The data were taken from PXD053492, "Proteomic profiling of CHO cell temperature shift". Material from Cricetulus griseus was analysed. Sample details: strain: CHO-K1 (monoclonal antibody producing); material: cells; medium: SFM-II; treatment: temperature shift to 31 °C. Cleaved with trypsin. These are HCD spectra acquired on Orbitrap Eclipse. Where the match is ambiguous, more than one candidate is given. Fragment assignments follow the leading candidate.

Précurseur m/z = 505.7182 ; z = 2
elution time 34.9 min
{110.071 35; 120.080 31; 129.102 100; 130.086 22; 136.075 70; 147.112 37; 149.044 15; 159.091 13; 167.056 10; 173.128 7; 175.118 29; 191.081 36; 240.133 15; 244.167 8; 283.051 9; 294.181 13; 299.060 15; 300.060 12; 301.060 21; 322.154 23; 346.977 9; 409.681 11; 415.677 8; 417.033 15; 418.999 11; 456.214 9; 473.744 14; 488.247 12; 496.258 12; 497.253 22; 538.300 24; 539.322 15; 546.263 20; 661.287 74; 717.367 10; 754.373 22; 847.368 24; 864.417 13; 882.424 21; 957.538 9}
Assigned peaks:
175.118 → y1 +R
546.263 → y4 +QNE
661.287 → y5 +D
847.368 → y6 +W
415.677 → y6-NH3(2+)
322.154 → a2
136.075 → imm(Y)
159.091 → imm(W)
Best match: YWDQNER - 95%
Mods: none
Elemental formula: C44H59N13O15
Monoisotopic mass: 1009.4254 Da
Error: -3.5 ppm
Matched intensity: 30%
Cleavages seen: 4 of 6
Neutral mass: 1009.422 Da
Order taken from the database: Q4-E6